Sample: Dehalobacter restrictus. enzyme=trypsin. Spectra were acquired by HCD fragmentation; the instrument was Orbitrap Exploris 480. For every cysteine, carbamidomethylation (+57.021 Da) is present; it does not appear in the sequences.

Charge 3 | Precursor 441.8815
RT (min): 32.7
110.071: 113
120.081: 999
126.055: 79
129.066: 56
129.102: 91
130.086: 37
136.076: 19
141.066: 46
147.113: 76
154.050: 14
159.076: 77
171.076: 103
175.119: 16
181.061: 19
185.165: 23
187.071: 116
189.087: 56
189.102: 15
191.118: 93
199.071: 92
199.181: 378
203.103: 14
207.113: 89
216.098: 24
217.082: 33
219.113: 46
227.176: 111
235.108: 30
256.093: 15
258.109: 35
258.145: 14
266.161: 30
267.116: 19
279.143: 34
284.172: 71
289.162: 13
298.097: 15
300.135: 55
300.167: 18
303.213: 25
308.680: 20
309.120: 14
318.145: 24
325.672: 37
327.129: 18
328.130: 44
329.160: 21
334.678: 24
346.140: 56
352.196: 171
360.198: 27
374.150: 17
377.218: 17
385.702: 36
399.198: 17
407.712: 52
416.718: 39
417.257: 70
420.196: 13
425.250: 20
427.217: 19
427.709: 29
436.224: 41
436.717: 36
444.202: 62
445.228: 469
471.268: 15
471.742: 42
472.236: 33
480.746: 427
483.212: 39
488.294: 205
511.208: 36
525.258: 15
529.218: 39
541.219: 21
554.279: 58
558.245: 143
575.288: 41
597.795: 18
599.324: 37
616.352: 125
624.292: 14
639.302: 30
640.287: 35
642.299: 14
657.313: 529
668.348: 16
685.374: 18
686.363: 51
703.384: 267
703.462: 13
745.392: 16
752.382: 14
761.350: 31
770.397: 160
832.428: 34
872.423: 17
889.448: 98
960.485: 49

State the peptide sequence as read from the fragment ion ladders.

Taking the precursor at m/z 441.8815 with its charge of 3+, we get a neutral mass of 1322.623 Da.

For the y series, read from the C-terminus and start from water plus a proton (19.018):
y1 147.113: +128.095 = K
y2 303.213: +156.100 = R
y3 417.257: +114.044 = N
y4 488.294: +71.037 = A
y5 616.352: +128.058 = Q
y6 703.384: +87.032 = S
y7 832.428: +129.044 = E
y8 889.448: +57.020 = G
y9 960.485: +71.037 = A
What is left from the last y ion to MH+: 363.14 = a stretch that the mass alone does not identify

Reading, N- to C-terminus: <gap 363.14>AGESQANRK (unresolved stretches are given as masses).

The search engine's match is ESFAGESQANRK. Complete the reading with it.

363.14 Da is ESF, whose residues add up to 363.143.
Its calculated mass is 1322.621 Da, and the precursor gives 1322.623.

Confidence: confident, 99%
Ions assigned: 120.081 -> imm(F), 129.066 -> int. AG, 129.102 -> y1-18, 130.086 -> y1-17, 147.113 -> y1, 159.076 -> int. GE-28, 187.071 -> int. GE, 189.087 -> a2, 191.118 -> int. FA-28, 199.071 -> b2-18, 207.113 -> int. SF-28, 216.098 -> int. SQ, 217.082 -> b2, 219.113 -> int. FA, 235.108 -> int. SF, 258.109 -> int. AGE, 300.167 -> y5-17(2+), 303.213 -> y2, 308.680 -> y5(2+), 346.140 -> b3-18, 352.196 -> y6(2+), 407.712 -> y7-18(2+), 416.718 -> y7(2+), 417.257 -> y3, 436.224 -> y8-18(2+), 436.717 -> y8-17(2+), 445.228 -> y8(2+), 471.268 -> y4-17, 471.742 -> y9-18(2+), 472.236 -> y9-17(2+), 480.746 -> y9(2+), 488.294 -> y4, 554.279 -> y10(2+), 597.795 -> y11(2+), 599.324 -> y5-17, 616.352 -> y5, 685.374 -> y6-18, 686.363 -> y6-17, 703.384 -> y6, 832.428 -> y7, 872.423 -> y8-17, 889.448 -> y8, 960.485 -> y9